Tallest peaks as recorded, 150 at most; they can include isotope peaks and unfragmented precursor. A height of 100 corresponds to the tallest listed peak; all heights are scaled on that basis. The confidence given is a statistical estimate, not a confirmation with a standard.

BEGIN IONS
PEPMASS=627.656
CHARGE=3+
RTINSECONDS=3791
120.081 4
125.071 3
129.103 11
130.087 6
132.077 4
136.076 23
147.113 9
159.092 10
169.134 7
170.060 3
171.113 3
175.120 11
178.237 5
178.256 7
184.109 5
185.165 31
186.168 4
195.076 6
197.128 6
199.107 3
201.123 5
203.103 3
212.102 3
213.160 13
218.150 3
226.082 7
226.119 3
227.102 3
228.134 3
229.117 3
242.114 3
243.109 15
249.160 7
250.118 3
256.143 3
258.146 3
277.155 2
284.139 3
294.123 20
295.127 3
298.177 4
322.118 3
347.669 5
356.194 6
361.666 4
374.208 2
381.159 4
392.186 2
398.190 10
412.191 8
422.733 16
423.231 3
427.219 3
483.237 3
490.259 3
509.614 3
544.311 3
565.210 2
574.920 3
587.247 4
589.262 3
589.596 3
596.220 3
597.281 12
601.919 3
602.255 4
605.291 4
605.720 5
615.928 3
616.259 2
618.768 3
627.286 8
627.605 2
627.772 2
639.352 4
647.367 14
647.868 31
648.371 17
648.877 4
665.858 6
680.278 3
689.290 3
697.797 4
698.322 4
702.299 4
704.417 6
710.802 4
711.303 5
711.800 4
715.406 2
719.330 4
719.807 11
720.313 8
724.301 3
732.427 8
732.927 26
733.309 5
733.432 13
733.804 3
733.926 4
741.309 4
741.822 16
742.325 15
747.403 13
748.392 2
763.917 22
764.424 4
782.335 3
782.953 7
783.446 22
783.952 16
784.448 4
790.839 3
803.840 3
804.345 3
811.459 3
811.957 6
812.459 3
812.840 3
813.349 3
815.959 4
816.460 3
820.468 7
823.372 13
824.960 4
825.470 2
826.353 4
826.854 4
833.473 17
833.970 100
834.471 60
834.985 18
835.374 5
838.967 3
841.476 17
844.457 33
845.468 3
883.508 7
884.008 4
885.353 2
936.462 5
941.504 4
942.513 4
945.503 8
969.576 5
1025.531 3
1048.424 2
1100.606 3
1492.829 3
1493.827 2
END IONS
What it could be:
- TPFHNPEITPPQVFEK - very high, 99%
Modifications: none
Elemental formula: C88H129N21O25
Explained intensity: 14%
Cleavages seen: 9 of 15
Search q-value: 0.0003
Protein match: Short-chain dehydrogenase/reductase SDR (Moth_0426, Q2RLD2)
Location: 193-208
Observed mass: 1879.946 Da
Stretches of unproven order: T1-P2, F3-H4, P11-E15
Fragment annotation: y7 at 844.457; y7++ at 422.733; y6 at 747.403; b7 at 823.372; b5 at 597.281; y1-H2O at 129.103; y1 at 147.113; y8 at 945.503; b7++ at 412.191; y1-NH3 at 130.087; b8 at 936.462; b6++ at 347.669; immonium F at 120.081; y2-H2O at 258.146; y7++ M+1 at 423.231; b2 at 199.107; a2 at 171.113; b4 at 483.237; y6++ at 374.208

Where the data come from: Origin (species): Moorella thermoacetica ATCC 39073. Proteins extracted with 1% SDS and 8 M urea, sonicated, trypsin digested, C18 spin column cleanup; EASY-nano-LC 1200 coupled to Orbitrap Fusion Lumos, DDA, label-free. The sample: strain: ATCC 39073. The peptides come from proteins digested with trypsin. Acquired on Orbitrap Fusion Lumos with HCD.